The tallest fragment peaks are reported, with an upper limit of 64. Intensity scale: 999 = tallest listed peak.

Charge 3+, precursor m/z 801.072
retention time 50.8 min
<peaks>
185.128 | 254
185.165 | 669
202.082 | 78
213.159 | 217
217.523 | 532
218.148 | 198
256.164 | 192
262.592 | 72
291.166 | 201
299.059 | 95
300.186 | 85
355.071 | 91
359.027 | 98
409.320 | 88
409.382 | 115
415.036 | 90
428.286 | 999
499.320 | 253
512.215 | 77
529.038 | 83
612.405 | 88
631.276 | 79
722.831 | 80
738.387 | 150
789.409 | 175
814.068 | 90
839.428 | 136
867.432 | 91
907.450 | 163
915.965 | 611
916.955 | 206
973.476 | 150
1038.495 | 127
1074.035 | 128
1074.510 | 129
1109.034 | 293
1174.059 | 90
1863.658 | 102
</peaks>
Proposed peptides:
  AIAAEDPSLDFRNNPTKEDLGK - 60%
  another sequence or form - 40%
Assignments: 915.965 -> y16++, 1109.034 -> y20++, 185.128 -> b2, 256.164 -> b3, 907.450 -> y16-NH3++, 973.476 -> y17++, 867.432 -> y15++, 300.186 -> y3-NH3

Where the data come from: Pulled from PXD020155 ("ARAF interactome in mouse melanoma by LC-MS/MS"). Source species: Mus musculus. NP40 lysis; anti-ARAF immunoprecipitation with protein-A magnetic beads; on-bead trypsin/LysC digestion; C18 StageTip desalting; nanoLC on a 50 cm C18 column; Q Exactive HF-X, data-dependent top-20 HCD, label-free. Sample conditions: strain: NRAS-mutated mouse melanoma cells; material: cultured melanoma cells; medium: HAM F-12 with 10% fetal bovine serum; extract: anti-ARAF immunoprecipitation, on-bead tryptic digest. The sample was digested using trypsin. Fragmentation by HCD; spectra measured on Q Exactive HF-X.